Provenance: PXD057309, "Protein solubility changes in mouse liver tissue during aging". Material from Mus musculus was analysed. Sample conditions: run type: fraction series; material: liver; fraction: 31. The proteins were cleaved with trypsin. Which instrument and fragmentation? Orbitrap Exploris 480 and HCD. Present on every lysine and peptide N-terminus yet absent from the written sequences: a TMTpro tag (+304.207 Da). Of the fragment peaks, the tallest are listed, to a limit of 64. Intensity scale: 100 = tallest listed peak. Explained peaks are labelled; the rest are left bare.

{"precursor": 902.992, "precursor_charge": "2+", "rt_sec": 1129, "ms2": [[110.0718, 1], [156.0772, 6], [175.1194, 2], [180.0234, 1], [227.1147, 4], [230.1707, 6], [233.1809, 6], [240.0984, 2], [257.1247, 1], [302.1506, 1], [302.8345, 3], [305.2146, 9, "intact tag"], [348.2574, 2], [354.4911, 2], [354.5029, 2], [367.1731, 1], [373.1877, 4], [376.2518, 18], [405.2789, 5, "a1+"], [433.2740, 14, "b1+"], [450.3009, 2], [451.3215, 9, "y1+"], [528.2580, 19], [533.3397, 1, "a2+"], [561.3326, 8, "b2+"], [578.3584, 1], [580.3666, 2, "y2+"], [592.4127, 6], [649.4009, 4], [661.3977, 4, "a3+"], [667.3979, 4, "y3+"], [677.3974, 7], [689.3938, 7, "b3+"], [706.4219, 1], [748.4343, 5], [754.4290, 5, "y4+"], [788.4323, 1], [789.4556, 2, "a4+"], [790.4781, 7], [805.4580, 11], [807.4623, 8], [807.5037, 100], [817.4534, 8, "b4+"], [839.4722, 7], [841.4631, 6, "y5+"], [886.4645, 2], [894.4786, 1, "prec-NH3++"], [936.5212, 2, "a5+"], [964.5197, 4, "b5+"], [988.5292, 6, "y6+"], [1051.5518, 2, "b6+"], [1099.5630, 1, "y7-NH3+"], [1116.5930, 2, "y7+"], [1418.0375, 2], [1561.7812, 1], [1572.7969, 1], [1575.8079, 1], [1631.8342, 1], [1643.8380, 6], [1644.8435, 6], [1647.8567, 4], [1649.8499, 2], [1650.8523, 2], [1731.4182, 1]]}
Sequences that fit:
1. QQQQFSSSEK, 99%
PTMs: only the fixed ones
Monoisotopic mass: 1803.9612 Da
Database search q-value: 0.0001
From protein: Trimeric intracellular cation channel type B (Tmem38b, Q9DAV9)